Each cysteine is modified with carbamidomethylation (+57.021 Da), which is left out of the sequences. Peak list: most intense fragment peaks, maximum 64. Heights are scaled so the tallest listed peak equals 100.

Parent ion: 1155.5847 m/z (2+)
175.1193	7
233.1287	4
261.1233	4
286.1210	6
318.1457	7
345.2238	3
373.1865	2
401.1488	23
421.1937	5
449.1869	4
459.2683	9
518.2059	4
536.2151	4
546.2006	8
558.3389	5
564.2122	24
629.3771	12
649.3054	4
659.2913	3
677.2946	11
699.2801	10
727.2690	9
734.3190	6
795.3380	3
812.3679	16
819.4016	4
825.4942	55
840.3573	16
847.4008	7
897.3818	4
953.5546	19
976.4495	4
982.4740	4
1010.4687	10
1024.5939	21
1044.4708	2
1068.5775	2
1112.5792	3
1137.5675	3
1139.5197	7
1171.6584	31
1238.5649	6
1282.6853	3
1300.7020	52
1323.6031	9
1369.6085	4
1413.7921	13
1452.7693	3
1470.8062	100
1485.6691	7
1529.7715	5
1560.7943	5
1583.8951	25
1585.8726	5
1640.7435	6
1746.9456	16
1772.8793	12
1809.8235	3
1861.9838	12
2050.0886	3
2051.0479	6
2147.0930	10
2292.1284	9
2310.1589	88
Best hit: YPGMDYIGIEFAQPVAVNAVR
Confidence in the match: near certain
Elemental formula: C106H160N26O30S
Calculated mass: 2309.1514 Da
Precursor error: +1.5 ppm
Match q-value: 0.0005
Source protein: C-type lectin domain-containing protein (NEMVEDRAFT_v1g198924, A7RLP1)
Taxon: Nematostella vectensis
Neutral mass: 2309.155 Da
Residues the ladder does not order: P14-V15, A19-V20
Peak annotations: y1 175.1193 | a2 233.1287 | b2 261.1233 | internal PGM 286.1210 | b3 318.1457 | y3 345.2238 | internal PGMD 401.1488 | a4 421.1937 | b4 449.1869 | y4 459.2683 | a5 536.2151 | b5-H2O 546.2006 | y5 558.3389 | b5 564.2122 | y6 629.3771 | internal PGMDYI 677.2946 | a6 699.2801 | b6 727.2690 | a7 812.3679 | y8 825.4942 | b7 840.3573 | b8 897.3818 | y9 953.5546 | a9 982.4740 | b9 1010.4687 | y10 1024.5939 | b10 1139.5197 | y11 1171.6584 | y12-H2O 1282.6853 | y12 1300.7020 | y13 1413.7921 | y14 1470.8062 | b13 1485.6691 | y15 1583.8951 | y16 1746.9456 | y17 1861.9838 | y20 2147.0930 | precursor 2310.1589

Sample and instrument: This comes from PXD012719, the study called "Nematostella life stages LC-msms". In terms of species, the sample is from Nematostella vectensis. The digest was prepared with trypsin. Spectra from Q Exactive. Peaks come from MaxQuant's processed lists, in which most multiply charged fragments are given as 1+.